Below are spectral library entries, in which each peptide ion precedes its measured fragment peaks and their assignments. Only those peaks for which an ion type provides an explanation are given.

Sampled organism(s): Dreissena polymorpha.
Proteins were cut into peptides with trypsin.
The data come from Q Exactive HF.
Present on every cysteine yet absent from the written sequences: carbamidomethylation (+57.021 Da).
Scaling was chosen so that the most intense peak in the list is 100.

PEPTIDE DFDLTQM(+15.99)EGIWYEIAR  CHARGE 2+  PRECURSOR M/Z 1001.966
158.093 [2] "y1-NH3"
159.092 [5] "Imm-W"
175.119 [25] "y1"
197.129 [3] "internal-LT-H2O"
201.123 [13] "internal-DL-CO"
212.103 [3] "internal-TQ-H2O"
215.139 [5] "internal-LT"
229.120 [6] "internal-DL"
230.113 [8] "internal-TQ"
235.108 [50] "a2"
246.156 [28] "y2"
259.073 [5] "internal-M(+15.99)E-H2O"
263.103 [47] "b2"
276.102 [2] "internal-QM(+15.99)"
277.086 [5] "internal-M(+15.99)E"
312.155 [11] "internal-DLT-H2O"
330.166 [7] "internal-DLT"
334.104 [5] "internal-M(+15.99)EG"
359.241 [23] "y3"
360.118 [8] "b3-H2O"
377.149 [3] "internal-TQM(+15.99)"
378.130 [100] "b3"
463.218 [3] "a4"
488.283 [26] "y4"
491.212 [8] "b4"
574.250 [9] "b5-H2O"
592.261 [11] "b5"
651.347 [42] "y5"
697.330 [8] "y11-H2O++"
702.305 [2] "b6-H2O"
820.395 [4] "y6-NH3"
837.427 [80] "y6"
950.505 [12] "y7"
1007.531 [61] "y8"
1118.559 [8] "y9-H2O"
1136.576 [48] "y9"
1219.611 [49] "y10-CH4SO"
1283.608 [32] "y10"
1347.672 [35] "y11-CH4SO"
1394.651 [7] "y11-NH3"
1411.665 [17] "y11"
1448.715 [52] "y12-CH4SO"
1512.724 [23] "y12"
1676.821 [5] "y14-CH4SO"
Confidence: 0.99

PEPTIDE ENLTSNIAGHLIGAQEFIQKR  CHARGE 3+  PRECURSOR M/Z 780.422
175.119 [83] "y1"
226.082 [49] "b2-H2O"
244.093 [81] "b2"
357.176 [12] "b3"
440.212 [17] "b4-H2O"
544.362 [11] "y4"
748.921 [17] "y13++"
784.442 [15] "y14++"
820.468 [12] "y6"
941.527 [19] "y17++"
948.526 [12] "y7"
992.040 [32] "y18++"
1019.563 [13] "y8"
1076.587 [100] "y9"
1189.676 [58] "y10"
1302.755 [35] "y11"
Confidence: 0.99

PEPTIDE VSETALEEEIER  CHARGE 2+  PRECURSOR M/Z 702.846
102.055 [34] "Imm-E"
159.113 [26] "a2"
169.097 [33] "b2-H2O"
175.119 [91] "y1"
187.107 [26] "b2"
298.139 [19] "b3-H2O"
300.119 [42] "internal-SET-H2O"
304.162 [11] "y2"
318.129 [16] "internal-SET"
399.188 [11] "b4-H2O"
417.246 [15] "y3"
546.285 [18] "y4"
675.330 [53] "y5"
786.368 [15] "y6-H2O"
804.374 [81] "y6"
917.458 [100] "y7"
988.499 [64] "y8"
1089.542 [58] "y9"
1305.621 [20] "y11"
Confidence: 0.99